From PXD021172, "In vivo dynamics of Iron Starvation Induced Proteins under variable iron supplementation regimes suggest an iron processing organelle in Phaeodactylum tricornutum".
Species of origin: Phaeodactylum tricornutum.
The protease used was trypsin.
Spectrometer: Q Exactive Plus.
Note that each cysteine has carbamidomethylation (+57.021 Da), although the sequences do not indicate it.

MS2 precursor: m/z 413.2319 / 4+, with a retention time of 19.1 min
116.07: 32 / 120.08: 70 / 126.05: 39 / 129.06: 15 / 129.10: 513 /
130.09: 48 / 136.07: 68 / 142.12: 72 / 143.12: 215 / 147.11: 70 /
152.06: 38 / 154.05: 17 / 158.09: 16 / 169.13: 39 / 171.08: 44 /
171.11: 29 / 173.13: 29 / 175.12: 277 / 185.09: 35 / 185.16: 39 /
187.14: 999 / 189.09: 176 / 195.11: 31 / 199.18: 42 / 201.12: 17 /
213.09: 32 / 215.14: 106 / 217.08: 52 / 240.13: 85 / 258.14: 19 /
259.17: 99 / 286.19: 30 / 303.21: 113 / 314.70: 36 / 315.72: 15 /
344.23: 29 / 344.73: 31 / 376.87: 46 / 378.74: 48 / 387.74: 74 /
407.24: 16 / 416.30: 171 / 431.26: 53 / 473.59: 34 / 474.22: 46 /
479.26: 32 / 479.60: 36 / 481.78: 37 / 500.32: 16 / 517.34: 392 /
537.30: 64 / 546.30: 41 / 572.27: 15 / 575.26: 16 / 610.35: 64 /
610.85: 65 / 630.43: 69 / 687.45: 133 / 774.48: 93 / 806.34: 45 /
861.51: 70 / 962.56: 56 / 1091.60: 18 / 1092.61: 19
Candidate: TLSEKETSSGLTLKR
Assignment confidence: almost certain, 99%
Molecular formula: C69H124N20O26; Precursor mass error: -0.6 ppm; Explained intensity: 73%; Cleavages seen: 12 of 14; Order taken from the database: T1-L2, S3-E4
What each peak is: 187.14 (a2), 517.34 (y4), 175.12 (y1), 143.12 (internal-GL-28), 189.09 (internal-TS), 416.30 (y3), 687.45 (y6), 303.21 (y2), 215.14 (b2), 259.17 (y4^2), 774.48 (y7), 240.13 (internal-EK-18), 387.74 (y7^2), 861.51 (y8), 630.43 (y5), 610.85 (y11^2 M+1), 537.30 (y10-18^2), 610.35 (y11^2), 962.56 (y9), 431.26 (y8^2), 217.08 (internal-SE), 474.22 (internal-SEKE), 171.08 (internal-TS-18), 546.30 (y10^2), 481.78 (y9^2), 479.60 (y13^3 M+1), 479.26 (y13^3), 286.19 (y2-17), 173.13 (internal-LS-28), 344.23 (y6^2), 171.11 (internal-GL), 258.14 (internal-EK), 1092.61 (y10 M+1), 1091.60 (y10), 201.12 (internal-LS), 407.24 (y11^3), 158.09 (y1-17), 500.32 (y4-17), 315.72 (y5^2)